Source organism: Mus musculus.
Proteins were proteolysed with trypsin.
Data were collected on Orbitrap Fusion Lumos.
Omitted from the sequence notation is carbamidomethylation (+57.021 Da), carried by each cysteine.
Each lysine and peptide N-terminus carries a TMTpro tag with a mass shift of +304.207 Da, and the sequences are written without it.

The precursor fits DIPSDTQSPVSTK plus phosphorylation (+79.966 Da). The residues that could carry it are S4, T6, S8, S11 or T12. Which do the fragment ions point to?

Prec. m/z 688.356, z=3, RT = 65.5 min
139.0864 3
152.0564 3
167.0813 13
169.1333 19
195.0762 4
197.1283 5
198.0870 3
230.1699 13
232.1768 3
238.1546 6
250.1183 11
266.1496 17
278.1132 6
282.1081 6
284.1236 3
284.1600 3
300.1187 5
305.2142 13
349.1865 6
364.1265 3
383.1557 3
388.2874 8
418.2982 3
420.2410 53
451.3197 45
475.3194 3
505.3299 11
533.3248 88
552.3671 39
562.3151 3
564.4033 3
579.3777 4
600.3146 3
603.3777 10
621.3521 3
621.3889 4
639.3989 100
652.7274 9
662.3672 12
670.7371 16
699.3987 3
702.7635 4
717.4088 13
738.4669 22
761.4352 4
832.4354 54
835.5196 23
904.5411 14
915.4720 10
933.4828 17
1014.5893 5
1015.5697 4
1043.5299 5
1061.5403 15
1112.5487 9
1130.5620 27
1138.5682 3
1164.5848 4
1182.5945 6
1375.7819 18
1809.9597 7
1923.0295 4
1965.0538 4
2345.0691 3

The site is S8, and the peptide is written DIPSDTQS[+79.9663]PVSTK. ion(s): b6 at 933.4828 and b7 at 1061.5403 | fits: S8 | does not fit: T6. Ion evidence (y3 at 639.3989, y4 at 738.4669 and y5 at 835.5196) fits S8, not S11. Judged by b5 at 832.4354, b6 at 933.4828 and b7 at 1061.5403, the fit is to S8 and not to S4.

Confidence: secure, 99%
Peak assignments:
169.1333 int(PV-CO)
197.1283 int(PV)
266.1496 int(PVS-H2O)
282.1081 int(PSD-H2O)
284.1600 int(PVS)
300.1187 int(PSD)
305.2142 tag ion
364.1265 int(S[+79.9663]PV)
420.2410 b1
451.3197 y1
505.3299 a2
533.3248 b2
552.3671 y2
621.3889 y3-H2O
639.3989 y3
699.3987 b4-H2O
717.4088 b4
738.4669 y4
832.4354 b5
835.5196 y5
904.5411 y6-H3PO4
915.4720 b6-H2O
933.4828 b6
1043.5299 b7-H2O
1061.5403 b7